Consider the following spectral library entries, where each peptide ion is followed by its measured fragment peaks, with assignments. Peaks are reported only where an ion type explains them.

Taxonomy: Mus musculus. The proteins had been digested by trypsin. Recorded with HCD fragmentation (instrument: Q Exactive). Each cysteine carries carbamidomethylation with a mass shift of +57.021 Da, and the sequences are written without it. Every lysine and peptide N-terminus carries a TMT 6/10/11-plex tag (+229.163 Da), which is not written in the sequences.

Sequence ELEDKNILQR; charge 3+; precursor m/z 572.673
101.071 3 immonium Q
102.055 7 immonium E
112.087 8 immonium R-NH3
157.108 3 y1-H2O
158.092 14 y1-NH3
175.119 70 y1
230.170 100 cleaved tag
286.151 6 y2-NH3
331.217 4 a1
359.213 7 b1
444.302 9 a2
472.297 6 b2
500.827 12 y6^2+
501.326 14 y6^2+ M+1
537.314 3 b5^2+
558.338 3 y7^2+
594.337 16 b6^2+
601.337 3 b3
650.879 5 b7^2+
679.401 3 y9^2+
707.422 3 b8^2+
716.365 9 b4
Reliability: 99%

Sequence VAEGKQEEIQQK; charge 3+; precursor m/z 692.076
102.055 3 immonium E
230.171 100 cleaved tag
301.244 12 a1
329.238 15 b1
359.248 2 y1-NH3
376.276 29 y1
400.277 3 b2
504.335 4 y2
529.319 9 b3
600.852 4 b7^2+
615.368 3 y3-NH3
632.393 4 y3
665.374 13 b8^2+
665.879 14 b8^2+ M+1
721.917 4 b9^2+
773.449 2 y9^2+
873.485 4 y11^2+
874.516 3 y5
Reliability: 99%